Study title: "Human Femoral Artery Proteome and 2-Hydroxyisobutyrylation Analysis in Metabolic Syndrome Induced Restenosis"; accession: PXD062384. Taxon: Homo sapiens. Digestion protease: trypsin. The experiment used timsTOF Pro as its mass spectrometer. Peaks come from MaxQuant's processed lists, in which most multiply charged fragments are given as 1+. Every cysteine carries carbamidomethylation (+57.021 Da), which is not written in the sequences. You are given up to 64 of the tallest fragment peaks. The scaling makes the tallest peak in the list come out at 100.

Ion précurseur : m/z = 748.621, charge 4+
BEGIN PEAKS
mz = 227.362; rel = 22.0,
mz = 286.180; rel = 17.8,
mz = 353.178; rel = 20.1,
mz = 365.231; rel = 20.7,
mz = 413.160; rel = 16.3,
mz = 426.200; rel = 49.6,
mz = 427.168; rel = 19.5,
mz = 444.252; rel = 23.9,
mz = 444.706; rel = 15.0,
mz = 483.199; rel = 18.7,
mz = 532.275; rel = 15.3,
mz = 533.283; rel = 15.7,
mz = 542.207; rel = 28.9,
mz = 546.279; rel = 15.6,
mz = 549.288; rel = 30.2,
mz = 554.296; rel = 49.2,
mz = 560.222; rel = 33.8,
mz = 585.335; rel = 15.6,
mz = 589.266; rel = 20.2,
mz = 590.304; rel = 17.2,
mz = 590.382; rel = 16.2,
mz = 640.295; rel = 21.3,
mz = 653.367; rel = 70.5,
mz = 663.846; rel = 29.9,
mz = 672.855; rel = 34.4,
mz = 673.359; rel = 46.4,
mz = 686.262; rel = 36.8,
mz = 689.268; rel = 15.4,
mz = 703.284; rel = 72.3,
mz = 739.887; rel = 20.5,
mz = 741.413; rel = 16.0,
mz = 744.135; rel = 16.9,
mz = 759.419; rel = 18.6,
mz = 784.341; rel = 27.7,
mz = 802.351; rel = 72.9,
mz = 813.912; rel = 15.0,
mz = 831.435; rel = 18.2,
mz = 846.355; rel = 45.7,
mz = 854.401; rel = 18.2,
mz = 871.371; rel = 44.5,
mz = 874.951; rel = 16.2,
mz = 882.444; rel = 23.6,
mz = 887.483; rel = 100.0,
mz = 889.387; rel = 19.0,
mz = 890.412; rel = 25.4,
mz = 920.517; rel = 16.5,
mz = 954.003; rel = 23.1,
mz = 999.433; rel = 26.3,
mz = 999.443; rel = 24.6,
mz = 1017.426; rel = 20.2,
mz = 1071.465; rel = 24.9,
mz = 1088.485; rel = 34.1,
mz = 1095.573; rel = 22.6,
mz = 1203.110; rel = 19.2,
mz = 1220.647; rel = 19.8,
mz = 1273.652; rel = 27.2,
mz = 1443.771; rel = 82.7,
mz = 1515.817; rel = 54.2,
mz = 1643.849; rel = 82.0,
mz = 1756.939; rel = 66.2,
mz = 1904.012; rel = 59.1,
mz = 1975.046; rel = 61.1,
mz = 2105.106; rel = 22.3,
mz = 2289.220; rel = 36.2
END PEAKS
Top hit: LESEEDVSQAFLEAVAEEKPHVKPYF
Conf.: firm
PTMs: none
Cleavages seen: 14 of 25
Source protein: Myosin light chain kinase, smooth muscle (MYLK, Q15746)
Protein positions: 1786-1811
Measured neutral mass: 2990.455 Da
What each peak is:
m/z 365.231: internal HVK
m/z 426.200: y(3)
m/z 444.252: y(7)++
m/z 554.296: y(4)
m/z 653.367: y(5)
m/z 663.846: y(11)-H2O++
m/z 672.855: y(11)++
m/z 673.359: y(11)++ isotope
m/z 703.284: b(6)
m/z 744.135: precursor-H2O++++
m/z 784.341: b(7)-H2O
m/z 802.351: b(7)
m/z 813.912: y(14)-NH3++
m/z 871.371: b(8)-H2O
m/z 887.483: y(7)
m/z 889.387: b(8)
m/z 999.433: b(9)-H2O
m/z 1071.465: b(10)-NH3
m/z 1088.485: b(10)
m/z 1095.573: y(19)++
m/z 1273.652: y(10)
m/z 1443.771: y(12)
m/z 1643.849: y(14)
m/z 1756.939: y(15)
m/z 1904.012: y(16)
m/z 1975.046: y(17)
m/z 2289.220: y(20)